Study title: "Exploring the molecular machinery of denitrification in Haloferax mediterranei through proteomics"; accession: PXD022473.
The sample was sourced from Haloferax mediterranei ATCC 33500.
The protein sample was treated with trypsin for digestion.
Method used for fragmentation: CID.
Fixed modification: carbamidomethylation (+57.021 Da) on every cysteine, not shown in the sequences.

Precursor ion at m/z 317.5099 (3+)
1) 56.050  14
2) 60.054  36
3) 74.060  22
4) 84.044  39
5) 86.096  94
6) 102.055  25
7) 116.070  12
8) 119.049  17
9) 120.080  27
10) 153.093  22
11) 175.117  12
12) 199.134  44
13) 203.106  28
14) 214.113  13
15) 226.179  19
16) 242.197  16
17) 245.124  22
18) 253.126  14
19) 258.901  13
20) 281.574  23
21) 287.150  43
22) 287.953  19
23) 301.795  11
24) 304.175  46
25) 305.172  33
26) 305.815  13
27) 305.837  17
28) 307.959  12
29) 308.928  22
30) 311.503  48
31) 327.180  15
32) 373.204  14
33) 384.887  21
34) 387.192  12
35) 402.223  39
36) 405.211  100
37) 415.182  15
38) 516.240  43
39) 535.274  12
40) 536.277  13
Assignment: FRLETER, 80%
Precursor neutral mass: 949.508 Da
Annotated peaks:
175.117: y1+
405.211: y3+
203.106: y3++
402.223: y6++
304.175: b2+
387.192: y3-H2O+
516.240: y4-H2O+
287.150: b2-NH3+
311.503: p-H2O+++
74.060: imm(T)
84.044: imm(E-H2O)
86.096: imm(L/I)
102.055: imm(E)
120.080: imm(F)